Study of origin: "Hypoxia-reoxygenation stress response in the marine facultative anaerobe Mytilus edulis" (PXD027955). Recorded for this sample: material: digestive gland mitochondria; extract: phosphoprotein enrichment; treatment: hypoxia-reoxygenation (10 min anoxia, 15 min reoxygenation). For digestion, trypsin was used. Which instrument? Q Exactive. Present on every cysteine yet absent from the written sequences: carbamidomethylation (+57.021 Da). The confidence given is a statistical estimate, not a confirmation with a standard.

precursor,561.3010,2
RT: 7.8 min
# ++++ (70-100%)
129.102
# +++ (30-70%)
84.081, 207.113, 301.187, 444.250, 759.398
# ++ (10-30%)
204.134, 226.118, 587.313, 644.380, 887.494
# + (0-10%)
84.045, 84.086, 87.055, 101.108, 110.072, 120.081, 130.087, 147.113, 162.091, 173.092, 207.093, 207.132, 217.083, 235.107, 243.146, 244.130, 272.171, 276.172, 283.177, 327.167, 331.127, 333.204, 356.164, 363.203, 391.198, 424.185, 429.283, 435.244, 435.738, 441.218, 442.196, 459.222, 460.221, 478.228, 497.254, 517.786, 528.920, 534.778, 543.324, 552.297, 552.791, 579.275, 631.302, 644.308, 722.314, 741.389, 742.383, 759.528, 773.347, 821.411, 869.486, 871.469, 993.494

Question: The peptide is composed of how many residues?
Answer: Peptide length = 10 residues.

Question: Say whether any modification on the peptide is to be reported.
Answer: No reportable modification.

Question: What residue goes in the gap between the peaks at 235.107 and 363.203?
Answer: The difference is 128.096, which corresponds to lysine (K), residue mass 128.095.

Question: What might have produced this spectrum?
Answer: SFKDTNKPGK - 0.99

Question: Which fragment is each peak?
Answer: immonium K-NH3 = 84.081, immonium N = 87.055, immonium K = 101.108, immonium F = 120.081, y1-H2O+ = 129.102, y1-NH3+ = 130.087, y1+ = 147.113, y2+ = 204.134, a2+ = 207.113, internal-DT = 217.083, b2+ = 235.107, internal-NK = 243.146, internal-KD = 244.130, internal-FK = 276.172, y3-H2O+ = 283.177, y3+ = 301.187, internal-DTN = 331.127, b3+ = 363.203, internal-FKD = 391.198, y4+ = 429.283, y8-H2O++ = 435.244, y8-NH3++ = 435.738, y8++ = 444.250, internal-KDTN = 459.222, b4-H2O+ = 460.221, b4+ = 478.228, y9++ = 517.786, y5+ = 543.324, precursor-H2O++ = 552.297, precursor-NH3++ = 552.791, b5+ = 579.275, y6+ = 644.380, y7-H2O+ = 741.389, y7+ = 759.398, b7+ = 821.411, y8-H2O+ = 869.486, y8+ = 887.494

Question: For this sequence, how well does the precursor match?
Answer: The m/z should be 561.3011 in theory, so the error is -0.2 ppm.

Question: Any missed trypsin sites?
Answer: No cut occurred after K3, so the count is 1.

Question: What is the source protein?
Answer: SLC3A1 (MEDL_48134, A0A8S3TWK2), residues 128 to 137 (other genes whose proteins hold it: 1).

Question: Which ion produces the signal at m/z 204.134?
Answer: The ion y2+ accounts for m/z 204.134: the last 2 residues (GK), charge 1+.